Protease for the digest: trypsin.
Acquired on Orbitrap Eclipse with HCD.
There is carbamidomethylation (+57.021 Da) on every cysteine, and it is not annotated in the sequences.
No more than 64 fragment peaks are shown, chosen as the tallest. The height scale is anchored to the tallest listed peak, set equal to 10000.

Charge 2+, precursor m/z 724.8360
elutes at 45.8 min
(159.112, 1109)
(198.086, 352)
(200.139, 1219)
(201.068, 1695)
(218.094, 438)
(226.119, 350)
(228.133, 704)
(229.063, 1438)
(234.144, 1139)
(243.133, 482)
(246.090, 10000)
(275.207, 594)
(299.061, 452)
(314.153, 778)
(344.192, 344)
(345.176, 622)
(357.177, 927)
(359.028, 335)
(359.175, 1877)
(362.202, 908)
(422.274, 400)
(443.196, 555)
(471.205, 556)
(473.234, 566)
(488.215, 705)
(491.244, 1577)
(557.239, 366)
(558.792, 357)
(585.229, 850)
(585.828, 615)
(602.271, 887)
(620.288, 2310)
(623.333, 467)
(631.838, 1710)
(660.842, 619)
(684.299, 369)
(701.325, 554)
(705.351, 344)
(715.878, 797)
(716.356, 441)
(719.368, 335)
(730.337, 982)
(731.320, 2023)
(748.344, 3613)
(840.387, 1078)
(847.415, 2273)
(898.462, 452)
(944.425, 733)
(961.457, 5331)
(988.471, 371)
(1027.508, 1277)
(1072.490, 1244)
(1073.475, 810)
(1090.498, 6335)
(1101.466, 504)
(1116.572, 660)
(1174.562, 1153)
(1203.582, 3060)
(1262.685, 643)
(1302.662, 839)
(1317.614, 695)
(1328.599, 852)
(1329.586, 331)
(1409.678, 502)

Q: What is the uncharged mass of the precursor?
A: In daltons, 1447.657, from (m/z − 1.00728) × 2.

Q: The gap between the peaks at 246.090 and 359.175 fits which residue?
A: It works out to 113.085, which fits leucine or isoleucine (L/I) (residue mass 113.084).

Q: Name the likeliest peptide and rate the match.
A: MNIENVQEEQSK [99%]

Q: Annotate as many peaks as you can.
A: 200.139: NI-CO internal; 218.094: a2; 228.133: NI internal; 229.063: b2-NH3; 234.144: y2; 243.133: IE internal; 246.090: b2; 344.192: y3-H2O; 345.176: y3-NH3; 357.177: NIE internal; 359.175: b3; 362.202: y3; 473.234: y4-H2O; 488.215: b4; 491.244: y4; 585.229: b5-NH3; 620.288: y5; 684.299: b6-NH3; 701.325: b6; 730.337: y6-H2O; 731.320: y6-NH3; 748.344: y6; 847.415: y7; 944.425: y8-NH3; 961.457: y8; 1072.490: y9-H2O; 1073.475: y9-NH3; 1090.498: y9; 1203.582: y10; 1317.614: y11

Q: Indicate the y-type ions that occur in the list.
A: y2, y3, y4, y5, y6, y7, y8, y9, y10 and y11.

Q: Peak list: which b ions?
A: b2, b3, b4 and b6.

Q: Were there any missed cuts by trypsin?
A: No missed sites.